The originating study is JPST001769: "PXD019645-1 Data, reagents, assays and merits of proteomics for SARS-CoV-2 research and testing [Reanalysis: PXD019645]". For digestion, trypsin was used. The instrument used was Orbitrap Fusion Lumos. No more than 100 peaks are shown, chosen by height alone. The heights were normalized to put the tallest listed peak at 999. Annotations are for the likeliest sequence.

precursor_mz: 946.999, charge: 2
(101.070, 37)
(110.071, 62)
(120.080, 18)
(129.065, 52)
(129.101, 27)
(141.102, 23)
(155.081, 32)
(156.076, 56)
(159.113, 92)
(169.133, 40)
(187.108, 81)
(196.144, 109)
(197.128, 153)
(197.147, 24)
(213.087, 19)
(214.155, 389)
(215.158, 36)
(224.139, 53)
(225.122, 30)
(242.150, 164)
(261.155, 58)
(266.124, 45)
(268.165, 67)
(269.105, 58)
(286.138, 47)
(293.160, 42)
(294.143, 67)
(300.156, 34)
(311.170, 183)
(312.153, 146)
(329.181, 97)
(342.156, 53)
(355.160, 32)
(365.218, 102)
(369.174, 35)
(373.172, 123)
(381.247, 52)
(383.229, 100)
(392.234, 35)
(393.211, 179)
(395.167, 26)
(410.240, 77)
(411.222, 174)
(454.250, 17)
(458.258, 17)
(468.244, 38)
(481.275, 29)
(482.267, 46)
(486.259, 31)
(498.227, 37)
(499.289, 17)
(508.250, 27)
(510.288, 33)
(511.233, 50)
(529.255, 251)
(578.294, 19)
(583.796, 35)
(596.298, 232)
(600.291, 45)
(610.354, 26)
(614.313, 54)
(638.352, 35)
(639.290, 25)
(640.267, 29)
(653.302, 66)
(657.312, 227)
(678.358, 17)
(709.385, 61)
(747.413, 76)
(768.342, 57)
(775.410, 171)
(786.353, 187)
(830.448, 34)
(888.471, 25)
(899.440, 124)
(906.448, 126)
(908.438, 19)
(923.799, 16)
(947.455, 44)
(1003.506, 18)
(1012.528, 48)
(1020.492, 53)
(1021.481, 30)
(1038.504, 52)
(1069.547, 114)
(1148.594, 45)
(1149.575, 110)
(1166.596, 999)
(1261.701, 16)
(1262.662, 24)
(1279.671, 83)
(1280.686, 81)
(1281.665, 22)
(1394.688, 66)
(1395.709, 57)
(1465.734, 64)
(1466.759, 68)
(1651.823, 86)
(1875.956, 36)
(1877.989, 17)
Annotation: 261.155 y2, 529.255 y4, 600.291 y5, 657.312 y6, 786.353 y7, 899.440 y8, 1012.528 y9, 1069.547 y10, 1166.596 y11, 583.796 y11^2, 1279.671 y12, 1394.688 y13, 1465.734 y14, 1651.823 y16, 242.150 b2, 329.181 b3, 499.289 b5, 614.313 b6, 129.101 y1-H2O, 768.342 y7-H2O, 1148.594 y11-H2O, 1149.575 y11-NH3, 1262.662 y12-NH3, 224.139 b2-H2O, 225.122 b2-NH3, 311.170 b3-H2O, 312.153 b3-NH3, 410.240 b4-H2O, 411.222 b4-NH3, 481.275 b5-H2O, 482.267 b5-NH3, 596.298 b6-H2O, 709.385 b7-H2O, 101.070 a1, 214.155 a2, 129.065 internal-GA, 155.081 internal-PG, 159.113 internal-SV-CO, 187.108 internal-SV, 266.124 internal-GAH, 268.165 internal-LPG, 269.105 internal-HM, 286.138 internal-VAD, 300.156 internal-ADL, 373.172 internal-SVAD, 381.247 internal-LPGL, 395.167 internal-EGAH, 510.288 internal-PGLIE, 110.071 Imm-H, 215.158 a2 isotope
Candidate peptides:
1. QISVADLPGLIEGAHMNK [99%]
PTMs: none; Elemental formula: C82H137N23O26S; Theoretical neutral mass: 1891.9826 Da; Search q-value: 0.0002; Observed mass: 1891.983 Da; Residues whose order the peaks leave open: Q1-I2, H15-M16, N17-K18